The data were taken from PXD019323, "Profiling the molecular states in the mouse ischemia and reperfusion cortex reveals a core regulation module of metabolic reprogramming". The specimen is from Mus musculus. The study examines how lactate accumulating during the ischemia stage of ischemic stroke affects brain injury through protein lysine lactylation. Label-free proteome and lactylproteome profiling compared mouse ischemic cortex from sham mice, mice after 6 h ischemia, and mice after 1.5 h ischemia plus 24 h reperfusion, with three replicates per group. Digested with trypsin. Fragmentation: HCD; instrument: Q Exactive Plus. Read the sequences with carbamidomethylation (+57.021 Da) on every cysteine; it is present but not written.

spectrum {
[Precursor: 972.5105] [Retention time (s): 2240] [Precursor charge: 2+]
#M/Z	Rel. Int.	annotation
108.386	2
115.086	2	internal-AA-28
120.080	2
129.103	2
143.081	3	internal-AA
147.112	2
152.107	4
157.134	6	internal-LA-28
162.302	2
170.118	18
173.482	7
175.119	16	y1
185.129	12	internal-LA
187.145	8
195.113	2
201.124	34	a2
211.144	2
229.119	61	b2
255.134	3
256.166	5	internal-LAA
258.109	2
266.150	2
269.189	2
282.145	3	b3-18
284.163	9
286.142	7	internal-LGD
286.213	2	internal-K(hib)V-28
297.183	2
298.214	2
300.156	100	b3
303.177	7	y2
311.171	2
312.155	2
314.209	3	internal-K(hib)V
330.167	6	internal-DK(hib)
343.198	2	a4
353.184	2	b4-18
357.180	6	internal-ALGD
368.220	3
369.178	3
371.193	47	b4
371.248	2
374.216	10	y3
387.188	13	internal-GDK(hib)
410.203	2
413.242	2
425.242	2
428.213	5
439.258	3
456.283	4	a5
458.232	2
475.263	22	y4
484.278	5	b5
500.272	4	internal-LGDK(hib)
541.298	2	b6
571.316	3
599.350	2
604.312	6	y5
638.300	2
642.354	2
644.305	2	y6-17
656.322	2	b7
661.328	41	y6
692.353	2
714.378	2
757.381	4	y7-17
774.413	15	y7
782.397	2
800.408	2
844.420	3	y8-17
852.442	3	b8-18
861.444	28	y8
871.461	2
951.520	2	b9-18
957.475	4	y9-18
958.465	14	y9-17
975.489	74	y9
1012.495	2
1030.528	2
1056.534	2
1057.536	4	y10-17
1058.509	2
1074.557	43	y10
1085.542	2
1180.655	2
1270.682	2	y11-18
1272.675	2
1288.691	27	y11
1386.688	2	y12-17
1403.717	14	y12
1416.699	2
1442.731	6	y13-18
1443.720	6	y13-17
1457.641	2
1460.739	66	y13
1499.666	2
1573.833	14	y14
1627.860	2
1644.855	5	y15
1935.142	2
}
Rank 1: DLAALGDK(hib)VNSLGETAQR
Confidence in the match: 0.90
Mods: hydroxyisobutyrylation on K8
Theoretical neutral mass: 1942.9960 Da
Explained intensity: 85%
Bonds covered: 16 of 17
Protein match: Spectrin alpha chain, non-erythrocytic 1 (Sptan1, P16546)
Observed mass: 1943.006 Da
Residues whose order the peaks leave open: D1-L2